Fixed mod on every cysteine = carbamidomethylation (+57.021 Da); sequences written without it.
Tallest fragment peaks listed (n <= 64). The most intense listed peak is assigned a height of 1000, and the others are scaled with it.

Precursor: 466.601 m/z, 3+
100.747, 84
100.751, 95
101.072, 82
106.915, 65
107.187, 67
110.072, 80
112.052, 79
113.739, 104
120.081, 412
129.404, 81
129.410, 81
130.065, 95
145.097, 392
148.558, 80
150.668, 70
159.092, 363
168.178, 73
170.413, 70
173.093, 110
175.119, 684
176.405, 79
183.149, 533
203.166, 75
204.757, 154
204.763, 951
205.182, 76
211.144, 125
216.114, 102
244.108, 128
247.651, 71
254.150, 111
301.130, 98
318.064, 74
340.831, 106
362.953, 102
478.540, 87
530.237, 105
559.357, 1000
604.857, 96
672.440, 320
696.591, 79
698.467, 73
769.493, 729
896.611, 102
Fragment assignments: 559.357 is y5, 769.493 is y7, 175.119 is y1, 183.149 is PI-CO internal, 145.097 is a2, 159.092 is imm(W), 672.440 is y6, 244.108 is GW internal, 211.144 is PI internal, 173.093 is b2, 530.237 is b5, 216.114 is GW-CO internal, 301.130 is WN internal
Proposed peptide: TAGWNVPIGTLLR, 0.99
Mods: none; Elemental formula: C64H104N18O17; Bond coverage: 6 of 12; Order not fixed by the main ion series: T1-A2, G3-N5, G9-L12

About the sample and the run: Enzyme used for proteolysis: trypsin. Note that the instrument was Q Exactive.